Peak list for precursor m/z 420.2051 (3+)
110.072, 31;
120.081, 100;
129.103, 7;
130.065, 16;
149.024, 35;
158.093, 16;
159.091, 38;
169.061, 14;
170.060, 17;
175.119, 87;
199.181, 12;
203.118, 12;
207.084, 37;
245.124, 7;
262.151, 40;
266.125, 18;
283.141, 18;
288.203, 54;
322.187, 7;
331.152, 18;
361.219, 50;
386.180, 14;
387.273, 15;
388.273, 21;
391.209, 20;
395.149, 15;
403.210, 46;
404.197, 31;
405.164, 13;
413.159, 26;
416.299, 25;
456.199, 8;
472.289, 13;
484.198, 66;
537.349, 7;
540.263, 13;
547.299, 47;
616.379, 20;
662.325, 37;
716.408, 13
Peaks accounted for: 110.072 = imm. H, 158.093 = y1-NH3, 159.091 = imm. W, 175.119 = y1, 207.084 = b3²⁺, 245.124 = y2-NH3, 262.151 = y2, 266.125 = b2, 361.219 = y3, 395.149 = b3-H2O, 413.159 = b3, 456.199 = a4, 484.198 = b4, 547.299 = y4, 662.325 = y5
Proposed peptide: HQM(ox)ALDWVSR 99%
Modified residues: oxidation on M3
Elemental formula: C54H83N17O16S
Calculated mass: 1257.5924 Da
Precursor error: +0.8 ppm
Cleavages seen: 8 of 9
Source protein: LIX1-like protein (LIX1L, Q8IVB5)
Location: 274-283
Measured neutral mass: 1257.593 Da

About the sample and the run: Taxon: Homo sapiens. Cleavage enzyme: trypsin. The fragmentation method was HCD.